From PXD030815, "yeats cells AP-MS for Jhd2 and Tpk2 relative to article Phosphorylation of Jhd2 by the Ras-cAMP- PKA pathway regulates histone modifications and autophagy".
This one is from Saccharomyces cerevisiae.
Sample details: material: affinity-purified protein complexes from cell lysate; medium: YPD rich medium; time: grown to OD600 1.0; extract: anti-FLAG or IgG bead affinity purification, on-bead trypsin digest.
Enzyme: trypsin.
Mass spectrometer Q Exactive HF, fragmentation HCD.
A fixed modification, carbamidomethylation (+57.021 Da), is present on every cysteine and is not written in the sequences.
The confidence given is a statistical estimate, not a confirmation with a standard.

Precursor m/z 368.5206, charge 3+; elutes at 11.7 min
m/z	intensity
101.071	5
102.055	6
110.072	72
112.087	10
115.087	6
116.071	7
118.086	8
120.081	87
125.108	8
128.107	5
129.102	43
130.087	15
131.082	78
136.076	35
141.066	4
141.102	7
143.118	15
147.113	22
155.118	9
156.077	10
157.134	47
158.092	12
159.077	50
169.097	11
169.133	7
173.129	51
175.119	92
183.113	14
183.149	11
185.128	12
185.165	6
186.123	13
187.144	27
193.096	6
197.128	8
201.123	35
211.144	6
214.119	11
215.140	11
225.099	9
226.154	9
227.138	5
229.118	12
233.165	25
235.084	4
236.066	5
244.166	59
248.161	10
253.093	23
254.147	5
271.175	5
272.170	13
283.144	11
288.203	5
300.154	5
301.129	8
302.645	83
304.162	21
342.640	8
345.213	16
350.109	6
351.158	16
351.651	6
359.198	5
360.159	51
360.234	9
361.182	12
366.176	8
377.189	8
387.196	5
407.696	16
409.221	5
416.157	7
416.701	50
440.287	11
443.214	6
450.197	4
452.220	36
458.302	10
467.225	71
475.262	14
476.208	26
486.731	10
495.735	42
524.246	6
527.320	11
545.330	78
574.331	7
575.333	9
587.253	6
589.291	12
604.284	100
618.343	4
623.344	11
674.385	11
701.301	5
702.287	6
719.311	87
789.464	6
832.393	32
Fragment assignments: {"175.12": "y1 +R", "304.16": "y2 +E", "467.23": "y3 +Y", "604.28": "y4 +H", "302.65": "y4 2+", "719.31": "y5 +D", "360.16": "y5 2+", "832.39": "y6 +L", "416.70": "y6 2+", "452.22": "y7 2+ +A", "495.74": "y8 2+ +S", "201.12": "b2 +LS", "158.09": "y1-NH3", "450.20": "y3-NH3", "587.25": "y4-NH3", "701.30": "y5-H2O", "702.29": "y5-NH3", "407.70": "y6-H2O 2+", "443.21": "y7-H2O 2+", "486.73": "y8-H2O 2+", "183.11": "b2-H2O", "254.15": "b3-H2O", "173.13": "a2", "244.17": "a3", "131.08": "int(SA-CO)", "141.07": "int(SA-H2O)", "157.13": "int(AL-CO)", "159.08": "int(SA)", "185.13": "int(AL)", "225.10": "int(DH-CO)", "229.12": "int(LD)", "253.09": "int(DH)", "300.15": "int(ALD)", "301.13": "int(HY)", "366.18": "int(LDH)", "416.16": "int(DHY)", "102.06": "immonium E", "110.07": "immonium H", "112.09": "immonium R-NH3", "136.08": "immonium Y"}
Sequence: LSALDHYER
Chance of being right: 0.99
Other contenders: none
Formula: C48H74N14O16
Matched intensity: 63%
Cleavages seen: 8 of 8
Neutral mass: 1102.540 Da
Termini: one end was not made by the enzyme
Stretches of unproven order: none